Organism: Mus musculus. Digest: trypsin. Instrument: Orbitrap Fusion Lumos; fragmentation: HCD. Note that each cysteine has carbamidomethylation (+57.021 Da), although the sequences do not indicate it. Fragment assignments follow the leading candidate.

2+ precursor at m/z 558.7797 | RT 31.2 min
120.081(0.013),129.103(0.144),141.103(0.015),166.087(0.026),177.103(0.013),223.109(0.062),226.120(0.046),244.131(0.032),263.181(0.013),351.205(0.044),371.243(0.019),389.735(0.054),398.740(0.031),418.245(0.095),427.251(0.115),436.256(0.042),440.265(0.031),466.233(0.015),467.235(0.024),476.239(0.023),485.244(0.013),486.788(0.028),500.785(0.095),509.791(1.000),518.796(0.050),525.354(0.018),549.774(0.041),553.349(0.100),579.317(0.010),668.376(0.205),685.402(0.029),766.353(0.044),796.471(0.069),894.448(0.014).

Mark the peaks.
y_1 +F 166.09, y_2 +G 223.11, y_3 +K 351.21, y_4 +D 466.23, y_5 +I 579.32, b_3 +RTL 371.24, b_6 +S(+79.97)ID 766.35, b_7 +K 894.45, b_8++ +G 476.24, b_4-H3PO4 440.27, b_5-H3PO4 553.35, b_6-H3PO4 668.38, b_7-H3PO4 796.47, b_7-H3PO4++ 398.74, b_8-H3PO4++ 427.25, b_8-H2O++ 467.24, p-H3PO4++ 509.79, p-H2O++ 549.77, int DK 244.13, immonium F 120.08

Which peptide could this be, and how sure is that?
RTLS(+79.97)IDKGF (0.95)